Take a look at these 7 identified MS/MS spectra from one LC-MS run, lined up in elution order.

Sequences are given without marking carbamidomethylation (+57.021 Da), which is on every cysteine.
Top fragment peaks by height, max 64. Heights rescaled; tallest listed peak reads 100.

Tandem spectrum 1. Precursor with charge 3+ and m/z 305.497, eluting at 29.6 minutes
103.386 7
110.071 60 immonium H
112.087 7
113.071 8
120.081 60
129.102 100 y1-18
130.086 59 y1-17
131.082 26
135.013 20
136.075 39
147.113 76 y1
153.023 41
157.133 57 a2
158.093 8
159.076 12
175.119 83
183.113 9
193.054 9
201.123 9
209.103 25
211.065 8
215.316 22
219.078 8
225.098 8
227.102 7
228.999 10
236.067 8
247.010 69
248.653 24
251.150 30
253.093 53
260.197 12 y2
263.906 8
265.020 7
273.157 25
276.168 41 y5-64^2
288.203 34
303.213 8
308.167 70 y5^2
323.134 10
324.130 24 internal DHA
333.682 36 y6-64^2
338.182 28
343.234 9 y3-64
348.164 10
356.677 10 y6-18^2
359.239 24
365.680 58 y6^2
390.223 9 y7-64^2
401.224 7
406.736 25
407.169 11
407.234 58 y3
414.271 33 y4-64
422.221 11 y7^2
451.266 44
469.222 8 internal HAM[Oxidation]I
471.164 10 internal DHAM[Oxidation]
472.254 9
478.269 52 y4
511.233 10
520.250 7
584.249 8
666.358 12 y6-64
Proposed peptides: {"ALDHAM[Oxidation]IK": "99%"}
Calculated monoisotopic mass: 913.4691 Da | Intensity explained: 48%

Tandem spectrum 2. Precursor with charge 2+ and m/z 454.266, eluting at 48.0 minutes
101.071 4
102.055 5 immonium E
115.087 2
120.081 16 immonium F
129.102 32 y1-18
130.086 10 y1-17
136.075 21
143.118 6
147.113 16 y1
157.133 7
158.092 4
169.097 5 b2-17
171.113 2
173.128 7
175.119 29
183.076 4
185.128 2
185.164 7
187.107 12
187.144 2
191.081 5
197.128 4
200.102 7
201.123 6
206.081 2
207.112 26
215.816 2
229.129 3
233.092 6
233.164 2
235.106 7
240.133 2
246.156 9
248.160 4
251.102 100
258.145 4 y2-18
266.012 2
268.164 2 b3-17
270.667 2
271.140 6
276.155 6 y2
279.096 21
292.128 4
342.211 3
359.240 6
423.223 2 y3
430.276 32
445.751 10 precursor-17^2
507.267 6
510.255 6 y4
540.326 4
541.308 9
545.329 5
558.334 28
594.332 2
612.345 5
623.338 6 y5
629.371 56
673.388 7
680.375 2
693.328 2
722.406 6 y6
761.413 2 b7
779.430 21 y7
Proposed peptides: {"KGVISFEK": "99%"}
Calculated monoisotopic mass: 906.5175 Da | Intensity explained: 23%

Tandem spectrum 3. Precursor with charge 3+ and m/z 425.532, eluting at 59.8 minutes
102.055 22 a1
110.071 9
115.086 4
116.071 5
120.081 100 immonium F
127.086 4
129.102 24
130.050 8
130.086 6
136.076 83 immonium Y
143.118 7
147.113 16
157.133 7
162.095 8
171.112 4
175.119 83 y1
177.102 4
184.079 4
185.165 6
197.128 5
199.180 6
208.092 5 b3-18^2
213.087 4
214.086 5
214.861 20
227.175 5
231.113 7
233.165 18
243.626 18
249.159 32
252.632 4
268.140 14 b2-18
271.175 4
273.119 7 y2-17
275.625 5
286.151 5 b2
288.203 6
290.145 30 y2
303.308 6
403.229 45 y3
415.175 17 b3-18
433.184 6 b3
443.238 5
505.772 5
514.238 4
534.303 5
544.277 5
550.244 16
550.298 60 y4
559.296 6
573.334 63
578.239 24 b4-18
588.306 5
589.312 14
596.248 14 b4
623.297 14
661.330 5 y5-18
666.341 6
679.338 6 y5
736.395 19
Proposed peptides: {"ERM[Oxidation]YEFLDR": "99%"}
Calculated monoisotopic mass: 1273.5761 Da | Intensity explained: 55%

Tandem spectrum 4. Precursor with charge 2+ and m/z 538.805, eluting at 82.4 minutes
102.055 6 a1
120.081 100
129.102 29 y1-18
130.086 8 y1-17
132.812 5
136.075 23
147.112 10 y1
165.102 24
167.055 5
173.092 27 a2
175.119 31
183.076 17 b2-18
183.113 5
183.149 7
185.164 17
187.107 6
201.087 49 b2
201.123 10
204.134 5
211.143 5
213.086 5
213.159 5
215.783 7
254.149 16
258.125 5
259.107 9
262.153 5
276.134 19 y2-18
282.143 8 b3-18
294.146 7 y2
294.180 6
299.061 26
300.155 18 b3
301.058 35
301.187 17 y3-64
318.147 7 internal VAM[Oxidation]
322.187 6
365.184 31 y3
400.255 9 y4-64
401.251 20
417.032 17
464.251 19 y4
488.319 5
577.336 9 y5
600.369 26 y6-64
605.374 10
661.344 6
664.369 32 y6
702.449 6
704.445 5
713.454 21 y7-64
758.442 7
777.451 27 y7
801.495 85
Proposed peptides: {"EAVLSLVAM[Oxidation]K": "99%"}
Calculated monoisotopic mass: 1075.5947 Da | Intensity explained: 43%

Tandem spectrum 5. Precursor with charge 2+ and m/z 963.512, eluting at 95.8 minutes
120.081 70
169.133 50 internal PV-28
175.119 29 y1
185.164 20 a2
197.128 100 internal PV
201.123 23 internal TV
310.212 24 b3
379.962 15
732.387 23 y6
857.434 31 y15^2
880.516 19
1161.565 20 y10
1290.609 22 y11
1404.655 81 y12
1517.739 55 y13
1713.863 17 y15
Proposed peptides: {"VIPVINENDTVVTDEIR": "99%"}
Calculated monoisotopic mass: 1925.0106 Da | Intensity explained: 82%

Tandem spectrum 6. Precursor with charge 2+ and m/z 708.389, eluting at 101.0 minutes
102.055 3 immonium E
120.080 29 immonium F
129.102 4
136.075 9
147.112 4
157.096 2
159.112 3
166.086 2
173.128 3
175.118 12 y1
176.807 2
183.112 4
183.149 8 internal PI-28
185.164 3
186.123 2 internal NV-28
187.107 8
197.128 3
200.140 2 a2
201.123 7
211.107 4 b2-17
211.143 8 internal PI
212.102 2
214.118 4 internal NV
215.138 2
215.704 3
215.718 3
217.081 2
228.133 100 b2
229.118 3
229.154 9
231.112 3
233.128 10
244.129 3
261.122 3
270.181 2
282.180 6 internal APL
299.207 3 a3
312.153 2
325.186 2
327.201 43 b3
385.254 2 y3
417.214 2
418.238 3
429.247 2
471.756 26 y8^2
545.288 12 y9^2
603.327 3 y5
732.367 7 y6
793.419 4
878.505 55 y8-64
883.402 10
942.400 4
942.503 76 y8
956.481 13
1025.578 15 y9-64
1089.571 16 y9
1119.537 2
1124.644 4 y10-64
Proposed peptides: {"LNVFPIEM[Oxidation]APLR": "99%"}
Calculated monoisotopic mass: 1414.7643 Da | Intensity explained: 76%

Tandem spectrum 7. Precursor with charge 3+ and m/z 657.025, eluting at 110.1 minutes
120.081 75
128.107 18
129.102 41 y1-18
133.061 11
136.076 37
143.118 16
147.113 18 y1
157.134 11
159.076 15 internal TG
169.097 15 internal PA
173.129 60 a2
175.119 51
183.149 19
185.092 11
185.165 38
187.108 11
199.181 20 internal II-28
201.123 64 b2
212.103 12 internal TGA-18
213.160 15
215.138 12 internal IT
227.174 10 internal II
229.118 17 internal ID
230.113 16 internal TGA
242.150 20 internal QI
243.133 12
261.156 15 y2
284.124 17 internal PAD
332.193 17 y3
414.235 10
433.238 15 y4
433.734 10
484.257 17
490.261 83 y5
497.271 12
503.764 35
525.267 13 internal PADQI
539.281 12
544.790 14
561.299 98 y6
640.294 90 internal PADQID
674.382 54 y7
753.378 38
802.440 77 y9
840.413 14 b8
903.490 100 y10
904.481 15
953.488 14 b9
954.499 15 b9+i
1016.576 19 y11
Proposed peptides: {"VTPADQIDIITGALAGTANK": "99%"}
Calculated monoisotopic mass: 1968.0528 Da | Intensity explained: 66%

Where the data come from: The digestion used trypsin. Analysis was carried out on Q Exactive HF.